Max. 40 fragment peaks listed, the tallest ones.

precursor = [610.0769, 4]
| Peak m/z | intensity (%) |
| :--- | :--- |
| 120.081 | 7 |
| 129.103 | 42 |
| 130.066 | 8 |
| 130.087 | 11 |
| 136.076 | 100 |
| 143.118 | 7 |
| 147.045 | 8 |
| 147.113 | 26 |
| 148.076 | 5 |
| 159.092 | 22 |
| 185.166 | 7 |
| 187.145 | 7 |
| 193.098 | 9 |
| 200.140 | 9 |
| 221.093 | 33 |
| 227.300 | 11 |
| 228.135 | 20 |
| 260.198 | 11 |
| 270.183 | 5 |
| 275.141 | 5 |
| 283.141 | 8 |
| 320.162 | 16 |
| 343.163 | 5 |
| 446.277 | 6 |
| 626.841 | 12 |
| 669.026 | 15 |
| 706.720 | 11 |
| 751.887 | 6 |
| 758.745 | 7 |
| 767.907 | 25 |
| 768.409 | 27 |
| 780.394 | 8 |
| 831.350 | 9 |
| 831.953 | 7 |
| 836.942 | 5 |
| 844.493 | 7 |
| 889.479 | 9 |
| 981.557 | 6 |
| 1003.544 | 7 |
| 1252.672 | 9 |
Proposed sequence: YGVINLDKPANPSSHEVVAWIK
Match probability: 0.99
Competing matches: none
Calculated monoisotopic mass: 2436.2801 Da
Order not shown by the fragments: N5-D7, P9-N11, P12-S14, E16-A19
Assignments: {"129.103": "y1-H2O", "130.087": "y1-NH3", "136.076": "immonium Y", "147.113": "y1", "159.092": "immonium W", "193.098": "a2", "200.140": "internal IN-CO", "221.093": "b2", "228.135": "internal IN", "260.198": "y2", "270.183": "internal GVI", "283.141": "internal PAN", "320.162": "b3", "343.163": "internal NLD", "446.277": "y3", "626.841": "y11²⁺", "669.026": "y18³⁺", "706.720": "y19³⁺", "758.745": "y21³⁺", "767.907": "y14²⁺", "768.409": "y14²⁺ iso1", "831.953": "y15²⁺", "844.493": "y7", "981.557": "y8", "1252.672": "y11"}

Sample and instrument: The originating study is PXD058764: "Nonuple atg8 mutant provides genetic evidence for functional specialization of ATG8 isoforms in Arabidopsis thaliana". Origin (species): Arabidopsis thaliana. The sample: strain: Col-0; material: seedlings, 7-day-old; extract: streptavidin pull-down of biotinylated proteins, on-bead trypsin digest. The protein sample was treated with trypsin for digestion. Spectra were acquired by HCD fragmentation; the instrument was Orbitrap Exploris 480.